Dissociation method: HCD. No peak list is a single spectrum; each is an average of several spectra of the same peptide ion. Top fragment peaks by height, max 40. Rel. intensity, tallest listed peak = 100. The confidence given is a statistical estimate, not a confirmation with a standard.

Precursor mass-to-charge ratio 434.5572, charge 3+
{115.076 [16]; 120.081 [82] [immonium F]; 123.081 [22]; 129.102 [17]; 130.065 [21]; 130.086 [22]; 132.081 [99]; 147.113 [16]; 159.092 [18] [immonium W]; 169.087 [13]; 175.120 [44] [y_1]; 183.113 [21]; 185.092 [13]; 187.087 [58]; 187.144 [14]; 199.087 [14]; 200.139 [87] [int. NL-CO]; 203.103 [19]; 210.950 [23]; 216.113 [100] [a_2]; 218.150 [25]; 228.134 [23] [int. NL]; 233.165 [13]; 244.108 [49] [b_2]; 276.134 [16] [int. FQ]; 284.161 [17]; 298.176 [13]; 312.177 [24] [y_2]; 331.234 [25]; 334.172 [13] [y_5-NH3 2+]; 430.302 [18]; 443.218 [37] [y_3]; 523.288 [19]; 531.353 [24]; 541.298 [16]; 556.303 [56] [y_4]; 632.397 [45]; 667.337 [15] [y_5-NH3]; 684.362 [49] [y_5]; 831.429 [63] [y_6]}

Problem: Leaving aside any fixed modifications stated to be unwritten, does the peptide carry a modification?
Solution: No modification to report.

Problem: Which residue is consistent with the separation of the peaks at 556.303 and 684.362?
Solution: Observed difference: 128.059. Matching residue: glutamine (Q). Residue mass: 128.059.

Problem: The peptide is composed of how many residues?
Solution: Number of residues: 10.

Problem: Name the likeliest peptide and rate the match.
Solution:
1) GWNLFQLMHR (confident, 99%)

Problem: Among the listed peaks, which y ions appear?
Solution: y1, y2, y3, y4, y5 and y6.

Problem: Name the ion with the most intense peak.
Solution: m/z 216.113 is labelled a_2, which refers to the first 2 residues (GW), charge 1+, minus CO.